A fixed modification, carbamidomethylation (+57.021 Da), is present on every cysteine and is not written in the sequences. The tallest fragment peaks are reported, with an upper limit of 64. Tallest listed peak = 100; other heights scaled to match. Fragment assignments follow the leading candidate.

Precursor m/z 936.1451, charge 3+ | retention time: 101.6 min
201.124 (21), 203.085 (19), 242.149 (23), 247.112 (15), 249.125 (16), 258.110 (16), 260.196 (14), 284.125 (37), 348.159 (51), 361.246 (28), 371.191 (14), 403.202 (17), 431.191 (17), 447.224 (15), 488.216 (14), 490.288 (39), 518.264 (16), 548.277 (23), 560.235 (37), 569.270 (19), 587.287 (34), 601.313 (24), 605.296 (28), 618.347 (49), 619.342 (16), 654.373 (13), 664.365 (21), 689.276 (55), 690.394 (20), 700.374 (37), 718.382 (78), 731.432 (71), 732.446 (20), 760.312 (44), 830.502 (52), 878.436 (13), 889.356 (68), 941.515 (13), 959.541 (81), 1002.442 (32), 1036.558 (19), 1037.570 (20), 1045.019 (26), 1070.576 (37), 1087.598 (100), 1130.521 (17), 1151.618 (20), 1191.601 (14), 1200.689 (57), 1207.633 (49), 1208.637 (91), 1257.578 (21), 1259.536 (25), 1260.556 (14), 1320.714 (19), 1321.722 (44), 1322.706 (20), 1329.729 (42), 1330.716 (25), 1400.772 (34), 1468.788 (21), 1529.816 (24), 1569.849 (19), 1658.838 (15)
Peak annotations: [(1087.598, "y9"), (959.541, "y8"), (718.382, "b7"), (731.432, "y6"), (1200.689, "y10"), (689.276, "internal PADFEE"), (830.502, "y7"), (348.159, "b3"), (618.347, "y5"), (1329.729, "y11"), (490.288, "y4"), (1070.576, "y9-NH3"), (700.374, "b7-H2O"), (284.125, "internal PAD"), (560.235, "internal PADFE"), (587.287, "b6-H2O"), (1400.772, "y12"), (605.296, "b6"), (361.246, "y3"), (1045.019, "y18²⁺"), (601.313, "y5-NH3"), (1529.816, "y13"), (242.149, "internal IQ"), (548.277, "b5"), (201.124, "b2"), (431.191, "internal PADF"), (258.110, "internal QE"), (247.112, "internal M(ox)V"), (447.224, "b4"), (1658.838, "y14"), (260.196, "y2"), (371.191, "internal EIQ")]
Best match: SLM(ox)VTGIPADFEEAEIQEVLQETLK, 99%
Molecular formula: C123H200N28O44S | Protein: Paraneoplastic antigen Ma2 (PNMA2, Q9UL42) | Measured neutral mass: 2805.413 Da | Residues whose order the peaks leave open: S1-L2, P8-F11, L24-K25

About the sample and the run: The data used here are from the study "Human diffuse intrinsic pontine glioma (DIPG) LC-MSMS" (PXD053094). Species: Homo sapiens. Sample conditions: material: anti-Flag immunoprecipitate from whole-cell lysate; extract: Flag affinity pull-down, SDS-PAGE gel bands. Proteins were proteolysed with trypsin. Acquired on Q Exactive HF with HCD.